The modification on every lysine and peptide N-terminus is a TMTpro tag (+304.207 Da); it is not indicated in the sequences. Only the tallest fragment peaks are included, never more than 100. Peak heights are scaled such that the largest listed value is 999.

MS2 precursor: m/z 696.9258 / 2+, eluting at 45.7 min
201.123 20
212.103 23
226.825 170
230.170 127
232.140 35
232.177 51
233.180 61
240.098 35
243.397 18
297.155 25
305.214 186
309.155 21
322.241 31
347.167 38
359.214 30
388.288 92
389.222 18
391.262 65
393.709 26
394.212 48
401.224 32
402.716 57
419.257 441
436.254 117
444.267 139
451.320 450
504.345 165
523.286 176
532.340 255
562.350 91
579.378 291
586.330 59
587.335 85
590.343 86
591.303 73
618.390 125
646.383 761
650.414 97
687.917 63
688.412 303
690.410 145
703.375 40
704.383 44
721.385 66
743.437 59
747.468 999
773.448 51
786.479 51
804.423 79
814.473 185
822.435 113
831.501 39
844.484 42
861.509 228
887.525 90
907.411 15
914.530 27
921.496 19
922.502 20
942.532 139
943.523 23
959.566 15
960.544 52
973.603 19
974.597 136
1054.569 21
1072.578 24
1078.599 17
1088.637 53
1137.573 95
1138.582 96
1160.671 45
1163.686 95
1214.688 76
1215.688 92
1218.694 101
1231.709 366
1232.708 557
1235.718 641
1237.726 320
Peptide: NLNPAQK
Est. probability: 99%
Chemical formula: C49[13C]14H107N13[15N]4O17 | Error: -0.8 ppm | Explained intensity: 51% | Cleavages seen: 6 of 6 | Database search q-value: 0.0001 | Protein's organism: Bdellovibrio bacteriovorus
Fragment annotation: 451.320 = y1 | 579.378 = y2 | 650.414 = y3 | 747.468 = y4 | 861.509 = y5 | 974.597 = y6 | 419.257 = b1 | 532.340 = b2 | 646.383 = b3 | 743.437 = b4 | 814.473 = b5 | 942.532 = b6 | 562.350 = y2-NH3 | 844.484 = y5-NH3 | 391.262 = a1 | 504.345 = a2 | 618.390 = a3 | 786.479 = a5 | 914.530 = a6 | 687.917 = precursor-H2O 2+ | 688.412 = precursor-NH3 2+ | 212.103 = NP internal | 297.155 = PAQ internal | 305.214 = whole tag

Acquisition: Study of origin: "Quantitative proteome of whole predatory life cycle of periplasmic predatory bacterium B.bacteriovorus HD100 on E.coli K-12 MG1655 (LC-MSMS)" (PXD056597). The sample derives from Bdellovibrio bacteriovorus HD100. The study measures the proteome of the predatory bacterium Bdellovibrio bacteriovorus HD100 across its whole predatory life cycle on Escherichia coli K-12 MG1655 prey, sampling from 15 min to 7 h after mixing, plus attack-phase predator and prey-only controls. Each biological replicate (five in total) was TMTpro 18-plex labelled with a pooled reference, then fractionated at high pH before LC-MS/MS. The sample: strain: HD100 and K-12 MG1655; material: cell pellet; genotype: wild type; medium: Ca/HEPES buffer. Proteolytic enzyme: trypsin. Source instrument: Orbitrap Fusion Lumos.